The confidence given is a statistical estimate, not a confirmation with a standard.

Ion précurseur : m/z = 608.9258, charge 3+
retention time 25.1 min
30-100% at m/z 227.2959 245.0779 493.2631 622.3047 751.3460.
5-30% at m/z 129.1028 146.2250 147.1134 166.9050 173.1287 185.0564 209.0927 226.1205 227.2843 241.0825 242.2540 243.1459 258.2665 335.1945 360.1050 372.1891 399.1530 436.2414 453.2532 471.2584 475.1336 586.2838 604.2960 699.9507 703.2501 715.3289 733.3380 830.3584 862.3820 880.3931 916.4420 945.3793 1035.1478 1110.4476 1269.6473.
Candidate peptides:
- NKEVDEDDEEEGTSTK, very strong
Theoretical neutral mass: 1823.7545 Da
Precursor error: +0.6 ppm
Share of listed intensity explained: 68%
Bonds covered: 13 of 15
Measured neutral mass: 1823.756 Da
Order taken from the database: N1-K2, S14-T15
Fragment assignments: 147.1134 (y1) | 335.1945 (y3) | 436.2414 (y4) | 493.2631 (y5) | 622.3047 (y6) | 751.3460 (y7) | 880.3931 (y8) | 1110.4476 (y10) | 243.1459 (b2) | 372.1891 (b3) | 471.2584 (b4) | 586.2838 (b5) | 715.3289 (b6) | 830.3584 (b7) | 945.3793 (b8) | 129.1028 (y1-H2O) | 604.2960 (y6-H2O) | 733.3380 (y7-H2O) | 862.3820 (y8-H2O) | 226.1205 (b2-NH3) | 245.0779 (internal DE) | 360.1050 (internal DED) | 475.1336 (internal DEDD)

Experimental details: Organism of origin: Arabidopsis thaliana. Cleavage enzyme: trypsin. The instrument was Orbitrap Exploris 480, and the fragmentation method was HCD.